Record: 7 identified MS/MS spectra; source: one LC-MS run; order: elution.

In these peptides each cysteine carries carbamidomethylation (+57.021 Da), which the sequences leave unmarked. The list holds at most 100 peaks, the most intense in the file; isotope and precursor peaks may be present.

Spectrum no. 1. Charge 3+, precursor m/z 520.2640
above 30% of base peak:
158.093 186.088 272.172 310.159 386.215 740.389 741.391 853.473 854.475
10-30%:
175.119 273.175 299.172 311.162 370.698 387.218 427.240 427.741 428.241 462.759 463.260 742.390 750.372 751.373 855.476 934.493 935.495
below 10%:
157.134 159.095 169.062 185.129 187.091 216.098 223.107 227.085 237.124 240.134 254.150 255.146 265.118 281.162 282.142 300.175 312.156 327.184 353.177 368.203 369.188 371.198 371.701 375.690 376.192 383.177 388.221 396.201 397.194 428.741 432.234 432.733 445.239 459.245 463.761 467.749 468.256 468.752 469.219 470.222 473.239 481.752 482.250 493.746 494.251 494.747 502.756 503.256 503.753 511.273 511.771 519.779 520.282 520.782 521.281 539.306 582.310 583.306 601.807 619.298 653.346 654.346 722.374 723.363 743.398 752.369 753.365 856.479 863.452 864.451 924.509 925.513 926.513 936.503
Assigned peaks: a2 = 216.098; y12 3+ = 482.250; y10 2+ = 601.807
Candidates:
#1 NEIDKLNNDINEK, fairly confident
Explained intensity: 1%
Stretches of unproven order: E2-I3, D4-K13

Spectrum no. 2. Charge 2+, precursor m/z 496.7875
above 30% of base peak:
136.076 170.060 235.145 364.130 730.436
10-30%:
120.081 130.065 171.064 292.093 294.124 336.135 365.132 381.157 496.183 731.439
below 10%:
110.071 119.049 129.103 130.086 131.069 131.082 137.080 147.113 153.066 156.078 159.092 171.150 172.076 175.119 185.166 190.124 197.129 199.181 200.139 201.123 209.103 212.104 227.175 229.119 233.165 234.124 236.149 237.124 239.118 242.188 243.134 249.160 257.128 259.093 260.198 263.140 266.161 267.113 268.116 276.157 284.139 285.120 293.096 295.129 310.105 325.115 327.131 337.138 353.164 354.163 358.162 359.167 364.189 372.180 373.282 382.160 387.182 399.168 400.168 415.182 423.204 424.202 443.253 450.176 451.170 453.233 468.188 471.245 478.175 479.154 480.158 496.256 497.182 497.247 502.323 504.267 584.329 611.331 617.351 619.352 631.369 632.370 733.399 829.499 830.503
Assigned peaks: y1-H2O = 129.103; y1-NH3 = 130.086; Y immonium = 136.076; Y immonium isotope = 137.080; y1 = 147.113; a2 = 235.145; a2 isotope = 236.149; y2-H2O = 242.188; y2 = 260.198; b2 = 263.140; internal-VEE = 358.162; internal-VEE isotope = 359.167; internal-EEL = 372.180; y3 = 373.282; internal-VEEL = 471.245; y4 = 502.323; y5 = 631.369; y5 isotope = 632.370; y6 = 730.436; y6 isotope = 731.439; y7 = 829.499; y7 isotope = 830.503
Candidates:
#1 YVVEELIK, confident
Explained intensity: 36%
Stretches of unproven order: none

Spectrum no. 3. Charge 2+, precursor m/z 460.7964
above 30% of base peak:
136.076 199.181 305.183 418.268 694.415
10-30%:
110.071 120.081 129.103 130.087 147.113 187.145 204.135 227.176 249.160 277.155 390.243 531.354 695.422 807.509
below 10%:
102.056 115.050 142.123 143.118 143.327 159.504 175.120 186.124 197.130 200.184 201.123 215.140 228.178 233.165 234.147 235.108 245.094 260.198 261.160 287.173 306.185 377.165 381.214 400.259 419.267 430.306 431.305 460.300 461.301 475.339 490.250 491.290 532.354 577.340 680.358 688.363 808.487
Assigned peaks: y1-H2O = 129.103; y1-NH3 = 130.087; Y immonium = 136.076; y1 = 147.113; y2-H2O = 186.124; internal-LT-CO = 187.145; internal-LT-H2O = 197.130; a2 = 199.181; a2 isotope = 200.184; y4-NH3 2+ = 201.123; y2 = 204.135; internal-LT = 215.140; b2 = 227.176; b2 isotope = 228.178; internal-LY-CO = 249.160; internal-LY = 277.155; y3-H2O = 287.173; y3 = 305.183; y3 isotope = 306.185; b3 = 390.243; y4-H2O = 400.259; y4 = 418.268; y4 isotope = 419.267; internal-YILT = 491.290; y5 = 531.354; y5 isotope = 532.354; y6 = 694.415; y6 isotope = 695.422; y7 = 807.509
Candidates:
#1 LLYILTGK, confident
Explained intensity: 80%
Stretches of unproven order: none

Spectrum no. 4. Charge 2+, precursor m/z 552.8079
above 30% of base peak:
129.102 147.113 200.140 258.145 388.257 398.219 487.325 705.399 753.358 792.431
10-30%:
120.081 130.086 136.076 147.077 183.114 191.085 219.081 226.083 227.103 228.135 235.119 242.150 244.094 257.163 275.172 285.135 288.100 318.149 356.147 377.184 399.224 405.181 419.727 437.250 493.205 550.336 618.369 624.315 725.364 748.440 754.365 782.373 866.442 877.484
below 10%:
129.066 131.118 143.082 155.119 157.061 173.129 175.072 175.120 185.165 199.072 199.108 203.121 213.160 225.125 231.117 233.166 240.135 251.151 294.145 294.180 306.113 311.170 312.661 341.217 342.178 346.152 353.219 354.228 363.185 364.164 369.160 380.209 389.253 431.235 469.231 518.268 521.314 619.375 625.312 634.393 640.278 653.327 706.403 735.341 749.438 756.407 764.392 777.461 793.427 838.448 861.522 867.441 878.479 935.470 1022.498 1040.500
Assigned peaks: F immonium = 120.081; y1-H2O = 129.102; y1-NH3 = 130.086; y1 = 147.113; b2-H2O = 226.083; b2 = 244.094; y2 = 294.180; y3-H2O = 389.253; y4 = 521.314; y5 = 634.393; y6 = 748.440; y6 isotope = 749.438; y7 = 861.522
Candidates:
#1 ENININIFK, fairly confident
Explained intensity: 13%
Stretches of unproven order: E1-N2, N6-I7
Probable co-eluting peptide: LFHPEEISSMVLQK, charge 3, m/z 553.29; its peaks: y2 = 275.172; y3 = 388.257; b3 = 398.219; y4 = 487.325; y5 = 618.369; b5 = 624.315; y6 = 705.399; b6 = 753.358; y7 = 792.431; b7 = 866.442

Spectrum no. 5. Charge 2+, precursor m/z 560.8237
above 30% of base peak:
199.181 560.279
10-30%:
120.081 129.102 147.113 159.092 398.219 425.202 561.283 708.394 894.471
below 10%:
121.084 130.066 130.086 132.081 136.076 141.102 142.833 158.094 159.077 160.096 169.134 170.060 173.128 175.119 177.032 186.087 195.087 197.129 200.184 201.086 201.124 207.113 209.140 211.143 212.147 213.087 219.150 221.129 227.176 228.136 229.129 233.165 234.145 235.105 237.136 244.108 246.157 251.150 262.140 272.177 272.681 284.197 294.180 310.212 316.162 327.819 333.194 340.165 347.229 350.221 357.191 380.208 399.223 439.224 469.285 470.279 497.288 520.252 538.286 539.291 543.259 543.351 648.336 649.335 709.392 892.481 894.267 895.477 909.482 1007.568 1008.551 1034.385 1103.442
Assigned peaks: y1-H2O = 129.102; y1-NH3 = 130.086; Y immonium = 136.076; y1 = 147.113; W immonium = 159.092; W immonium isotope = 160.096; a2 = 199.181; a2 isotope = 200.184; b2 = 227.176; internal-WG = 244.108; y2 = 262.140; internal-GII = 284.197; internal-IWG = 357.191; y3 = 425.202; y7-NH3 2+ = 439.224; b4 = 470.279; y4 = 538.286; y4 isotope = 539.291; y6 = 708.394; y6 isotope = 709.392; y7 = 894.471; y7 isotope = 895.477
Candidates:
#1 IIWGIIYDK, confident
Explained intensity: 37%
Stretches of unproven order: none

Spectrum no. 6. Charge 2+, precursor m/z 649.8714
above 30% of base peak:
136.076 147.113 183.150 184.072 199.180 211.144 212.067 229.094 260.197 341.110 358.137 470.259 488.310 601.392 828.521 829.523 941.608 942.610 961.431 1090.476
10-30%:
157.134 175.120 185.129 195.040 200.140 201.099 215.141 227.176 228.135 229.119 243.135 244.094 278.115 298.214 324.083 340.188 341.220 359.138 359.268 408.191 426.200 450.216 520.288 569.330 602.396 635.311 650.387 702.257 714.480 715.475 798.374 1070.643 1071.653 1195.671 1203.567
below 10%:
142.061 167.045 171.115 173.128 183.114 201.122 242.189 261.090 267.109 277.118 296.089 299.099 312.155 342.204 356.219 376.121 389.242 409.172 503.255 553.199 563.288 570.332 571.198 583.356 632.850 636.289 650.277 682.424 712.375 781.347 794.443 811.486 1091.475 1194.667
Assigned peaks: y1 = 147.113; a2 = 201.099; b2-NH3 = 212.067; b2 = 229.094; y2-H2O = 242.189; y2 = 260.197; b3-NH3 = 341.110; internal-INL = 341.220; internal-LEV = 342.204; internal-LLE = 356.219; b3 = 358.137; b3 isotope = 359.138; y3 = 359.268; internal-EINL = 470.259; y4 = 488.310; y5 = 601.392; y5 isotope = 602.396; y6 = 714.480; y7-NH3 = 811.486; y7 = 828.521; y7 isotope = 829.523; y8 = 941.608; y8 isotope = 942.610; y9 = 1070.643; y9 isotope = 1071.653
Candidates:
#1 NNEINLLEVIK, confident
Explained intensity: 46%
Stretches of unproven order: none

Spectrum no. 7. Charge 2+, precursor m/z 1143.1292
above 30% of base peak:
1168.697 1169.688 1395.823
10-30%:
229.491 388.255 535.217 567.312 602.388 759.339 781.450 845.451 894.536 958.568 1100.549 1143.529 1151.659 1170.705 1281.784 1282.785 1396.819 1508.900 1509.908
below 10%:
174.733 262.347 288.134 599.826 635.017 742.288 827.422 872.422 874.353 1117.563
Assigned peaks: b3-H2O = 288.134; y3 = 388.255; b5 = 535.217; internal-PILNE = 567.312; y5 = 602.388; b7-H2O = 759.339; b8-H2O = 872.422; y8 = 958.568; b10 = 1117.563; y10-NH3 = 1151.659; y10 = 1168.697; y11 = 1281.784; y11 isotope = 1282.785; y12 = 1395.823; y12 isotope = 1396.819; y13 = 1508.900; y13 isotope = 1509.908
Candidates:
#1 GTFNDELINLPILNETILQK, fairly confident
Explained intensity: 62%
Stretches of unproven order: G1-D5, E6-L7, P11-I12, L13-E15, T16-I17, L18-K20

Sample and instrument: Conditions of this sample: organism: Plasmodium falciparum; strain: NF54; extract: streptavidin pull-down of biotinylated proteins; method: nanoLC-MS/MS Orbitrap Exploris 480 DDA positive mode. Enzymatic digestion was performed using trypsin. Fragmentation: HCD.